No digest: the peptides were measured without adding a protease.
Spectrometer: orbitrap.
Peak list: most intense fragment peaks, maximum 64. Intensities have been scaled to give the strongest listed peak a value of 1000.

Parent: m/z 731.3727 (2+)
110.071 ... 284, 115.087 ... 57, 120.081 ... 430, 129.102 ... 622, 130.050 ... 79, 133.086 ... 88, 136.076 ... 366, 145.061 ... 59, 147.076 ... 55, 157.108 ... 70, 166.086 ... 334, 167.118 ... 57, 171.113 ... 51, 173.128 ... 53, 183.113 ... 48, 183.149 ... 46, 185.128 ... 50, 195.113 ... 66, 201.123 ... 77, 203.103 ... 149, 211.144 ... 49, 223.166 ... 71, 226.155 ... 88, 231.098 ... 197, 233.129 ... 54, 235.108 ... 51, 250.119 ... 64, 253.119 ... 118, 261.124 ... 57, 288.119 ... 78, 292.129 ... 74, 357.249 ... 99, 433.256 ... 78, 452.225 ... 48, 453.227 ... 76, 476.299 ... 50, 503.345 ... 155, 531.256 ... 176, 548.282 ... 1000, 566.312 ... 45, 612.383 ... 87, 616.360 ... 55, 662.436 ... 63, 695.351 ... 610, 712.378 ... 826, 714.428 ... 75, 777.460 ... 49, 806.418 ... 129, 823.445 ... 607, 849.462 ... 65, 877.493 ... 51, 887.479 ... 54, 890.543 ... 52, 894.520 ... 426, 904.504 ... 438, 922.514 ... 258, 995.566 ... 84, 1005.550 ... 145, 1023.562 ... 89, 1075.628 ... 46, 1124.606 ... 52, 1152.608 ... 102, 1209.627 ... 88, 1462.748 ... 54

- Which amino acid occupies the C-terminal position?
  Phenylalanine, written F.

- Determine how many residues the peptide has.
  12 amino acid residues.

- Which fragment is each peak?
  120.08 → imm(F)
136.08 → imm(Y)
145.06 → int GS
166.09 → y1+
173.13 → int VT-CO
183.11 → int VT-H2O
201.12 → int VT
203.10 → int TE-CO
231.10 → int TE
235.11 → y2-H2O+
253.12 → y2+
288.12 → int TEG
292.13 → y3-H2O+
433.26 → b3+
531.26 → b4-NH3+
548.28 → b4+
695.35 → b5+
806.42 → b6-NH3+
823.45 → b6+
894.52 → a7+
904.50 → b7-H2O+
922.51 → b7+
995.57 → a8+
1005.55 → b8-H2O+
1023.56 → b8+
1124.61 → a9+
1152.61 → b9+
1209.63 → b10+

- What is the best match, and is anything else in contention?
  {"RYLDFKVTEGSF": "99%"}

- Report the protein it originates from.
  Rab GDP dissociation inhibitor beta (GDI2, P50395), residues 98 to 109.

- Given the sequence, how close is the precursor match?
  theoretical_mz=731.3723; error=+0.6 ppm.